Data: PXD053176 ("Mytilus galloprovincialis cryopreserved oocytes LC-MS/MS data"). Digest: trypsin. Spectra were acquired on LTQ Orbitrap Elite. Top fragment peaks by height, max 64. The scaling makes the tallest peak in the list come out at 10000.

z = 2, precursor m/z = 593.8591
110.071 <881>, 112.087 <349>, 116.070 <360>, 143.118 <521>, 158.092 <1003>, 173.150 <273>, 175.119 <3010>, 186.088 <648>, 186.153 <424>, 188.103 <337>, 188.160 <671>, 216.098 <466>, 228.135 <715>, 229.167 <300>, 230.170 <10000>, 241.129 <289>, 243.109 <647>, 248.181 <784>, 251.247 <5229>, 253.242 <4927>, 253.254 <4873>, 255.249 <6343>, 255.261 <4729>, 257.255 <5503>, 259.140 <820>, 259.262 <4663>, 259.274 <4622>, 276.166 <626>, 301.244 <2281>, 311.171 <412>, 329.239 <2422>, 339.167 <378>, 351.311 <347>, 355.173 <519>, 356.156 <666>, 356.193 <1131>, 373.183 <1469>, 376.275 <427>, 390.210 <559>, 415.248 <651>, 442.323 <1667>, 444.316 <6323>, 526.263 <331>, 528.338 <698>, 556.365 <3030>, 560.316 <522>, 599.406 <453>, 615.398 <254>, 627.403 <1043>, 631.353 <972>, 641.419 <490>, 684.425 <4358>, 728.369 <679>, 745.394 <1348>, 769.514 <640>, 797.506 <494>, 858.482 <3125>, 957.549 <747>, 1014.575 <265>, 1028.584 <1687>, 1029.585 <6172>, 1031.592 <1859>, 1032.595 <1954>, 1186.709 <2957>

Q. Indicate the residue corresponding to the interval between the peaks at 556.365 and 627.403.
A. Difference 71.038, in line with alanine (A) (residue mass 71.037).

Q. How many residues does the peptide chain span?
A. 9 residues long.

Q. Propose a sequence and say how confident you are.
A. (+229.16)-VLNAGINTR
Probability correct: 99%
Runners-up: none

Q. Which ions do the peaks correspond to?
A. 112.087 -> R-NH3 immonium | 158.092 -> y1-NH3 | 175.119 -> y1 | 230.170 -> intact tag | 243.109 -> internal NAG | 259.140 -> y2-NH3 | 276.166 -> y2 | 301.244 -> a1 | 329.239 -> b1 | 356.193 -> internal LNAG | 373.183 -> y3-NH3 | 390.210 -> y3 | 442.323 -> b2 | 556.365 -> b3 | 560.316 -> y5 | 599.406 -> a4 | 627.403 -> b4 | 631.353 -> y6 | 684.425 -> b5 | 728.369 -> y7-NH3 | 745.394 -> y7 | 769.514 -> a6 | 797.506 -> b6 | 858.482 -> y8 | 1186.709 -> parent